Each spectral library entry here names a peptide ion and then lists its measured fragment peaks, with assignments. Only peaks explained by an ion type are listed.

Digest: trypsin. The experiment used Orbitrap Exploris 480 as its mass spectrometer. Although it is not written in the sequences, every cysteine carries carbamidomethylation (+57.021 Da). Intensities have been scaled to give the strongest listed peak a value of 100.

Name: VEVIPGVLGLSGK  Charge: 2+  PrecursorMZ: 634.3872
-----
129.102	12 [y_1-H2O]
147.113	7 [y_1]
185.165	9 [internal VI-CO]
201.123	16 [a_2]
213.160	5 [internal VI]
229.119	50 [b_2]
328.187	31 [b_3]
424.255	5 [internal PGVLG]
461.272	10 [y_5]
574.356	7 [y_6]
730.449	7 [y_8]
809.487	6 [y_9-H2O]
827.498	100 [y_9]
940.583	7 [y_10]
1039.658	6 [y_11]
-----
Confidence: 0.99

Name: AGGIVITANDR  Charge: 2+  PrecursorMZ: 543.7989
-----
129.066	3 [b_2]
143.118	11 [internal GI-CO]
171.113	2 [internal GI]
175.119	11 [y_1]
185.165	4 [internal IV-CO]
186.087	10 [b_3]
213.160	2 [internal IV]
228.134	4 [internal GGI]
270.182	2 [internal GIV]
271.177	31 [a_4]
299.172	17 [b_4]
327.203	3 [internal GGIV]
370.245	8 [a_5]
387.163	2 [y_3-NH3]
398.240	7 [b_5]
404.188	2 [y_3]
475.225	10 [y_4]
559.249	2 [y_5-NH3]
576.273	50 [y_5]
671.344	2 [y_6-H2O]
672.334	3 [y_6-NH3]
689.357	85 [y_6]
770.415	2 [y_7-H2O]
788.425	100 [y_7]
901.508	2 [y_8]
958.535	2 [y_9]
1015.546	2 [y_10]
-----
Confidence: 0.99

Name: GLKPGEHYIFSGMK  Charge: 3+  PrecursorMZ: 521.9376
-----
110.071	38 [immonium H]
120.081	35 [immonium F]
129.102	100 [y_1-H2O]
130.086	17 [y_1-NH3]
136.076	35 [immonium Y]
143.118	24 [a_2]
147.113	33 [y_1]
569.278	15 [y_5]
682.363	17 [y_6]
719.387	12 [b_7]
845.423	15 [y_7]
982.487	11 [y_8]
1168.552	15 [y_10]
1247.585	7 [y_11-H2O]
1265.605	60 [y_11]
-----
Confidence: 0.99